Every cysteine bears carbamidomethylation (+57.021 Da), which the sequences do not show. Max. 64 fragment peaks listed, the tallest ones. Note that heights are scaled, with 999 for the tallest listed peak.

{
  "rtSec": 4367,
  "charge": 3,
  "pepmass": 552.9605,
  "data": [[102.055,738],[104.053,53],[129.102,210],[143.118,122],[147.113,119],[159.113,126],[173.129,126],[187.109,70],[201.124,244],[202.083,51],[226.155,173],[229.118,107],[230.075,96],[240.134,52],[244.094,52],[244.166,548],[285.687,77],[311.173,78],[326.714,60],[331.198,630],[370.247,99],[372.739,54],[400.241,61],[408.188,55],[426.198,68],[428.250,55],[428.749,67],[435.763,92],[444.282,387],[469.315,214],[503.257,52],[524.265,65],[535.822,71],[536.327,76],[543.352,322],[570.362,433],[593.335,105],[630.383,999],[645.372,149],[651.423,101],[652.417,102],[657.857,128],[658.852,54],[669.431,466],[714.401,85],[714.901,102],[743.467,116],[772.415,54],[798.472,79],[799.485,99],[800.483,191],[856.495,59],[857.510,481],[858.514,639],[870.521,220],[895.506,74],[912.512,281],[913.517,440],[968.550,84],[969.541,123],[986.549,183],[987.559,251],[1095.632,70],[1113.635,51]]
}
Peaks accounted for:
645.372 y5
870.521 y7 +PK
435.763 y7(2+)
535.822 y9(2+) +SL
593.335 y10(2+) +N[+0.9840]
657.857 y11(2+) +E
714.401 y12(2+) +L
230.075 b2 +ND
202.083 a2
102.055 imm(E)
536.327 y9(2+)+i
714.901 y12(2+)+i
Peptide call: NDLEN[+0.9840]SLPKPYLPR
Confidence in the match: more likely than not, 80%
Next best: other (less likely, 20%)
Measured neutral mass: 1655.860 Da

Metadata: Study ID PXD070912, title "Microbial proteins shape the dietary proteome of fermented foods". Conditions of this sample: material: tempeh; extract: SDS lysate, S-Trap tryptic peptides. Cleaved with trypsin. Precursors were fragmented using HCD; instrument: Orbitrap Exploris 480.